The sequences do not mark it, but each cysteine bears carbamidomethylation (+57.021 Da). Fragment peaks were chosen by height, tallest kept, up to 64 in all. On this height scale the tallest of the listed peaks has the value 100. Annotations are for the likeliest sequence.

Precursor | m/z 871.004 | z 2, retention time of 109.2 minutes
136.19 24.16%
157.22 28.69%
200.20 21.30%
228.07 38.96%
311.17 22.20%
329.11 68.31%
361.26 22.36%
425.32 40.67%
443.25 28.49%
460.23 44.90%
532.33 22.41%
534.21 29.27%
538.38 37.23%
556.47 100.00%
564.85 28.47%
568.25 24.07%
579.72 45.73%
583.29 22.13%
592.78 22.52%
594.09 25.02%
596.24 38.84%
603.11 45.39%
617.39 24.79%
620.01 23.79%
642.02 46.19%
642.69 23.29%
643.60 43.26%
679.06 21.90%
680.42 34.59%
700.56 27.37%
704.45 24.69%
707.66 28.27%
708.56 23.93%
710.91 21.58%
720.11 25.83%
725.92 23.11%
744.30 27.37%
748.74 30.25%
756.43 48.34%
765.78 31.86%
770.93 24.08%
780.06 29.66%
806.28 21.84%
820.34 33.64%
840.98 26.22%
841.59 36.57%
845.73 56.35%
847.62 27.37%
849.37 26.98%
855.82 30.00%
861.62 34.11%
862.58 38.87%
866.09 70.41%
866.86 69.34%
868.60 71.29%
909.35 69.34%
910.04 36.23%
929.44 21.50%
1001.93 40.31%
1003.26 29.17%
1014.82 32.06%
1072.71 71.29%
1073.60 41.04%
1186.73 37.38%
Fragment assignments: 361.26 y3 +VSR; 460.23 y4 +V; 1072.71 y11; 228.07 b2 +[Carbamyl]-AL; 329.11 b3 +T; 311.17 b3-H2O; 200.20 a2; 443.25 b4 or y4-NH3; 861.62 parent-H2O++; 1073.60 y11 13C
Peptide matches:
* [Carbamyl]-ALTNLIGNGVATIVVSR (probable, 90%)
Mods: carbamylation on the N-terminus | Molecular formula: C75H133N23O24 | Bonds covered: 5 of 16 | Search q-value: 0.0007 | Order not fixed by the main ion series: A1-L2, N4-I6, G7-I13, V15-R17

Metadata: Sample source (organism): Methylorubrum extorquens PA1. Recorded for this sample: strain: PA1; material: bacterial cells. The enzyme used for digestion was trypsin. Fragmentation was carried out by HCD, with Orbitrap Fusion as the instrument. Expect fragment mass errors of up to 0.5 m/z.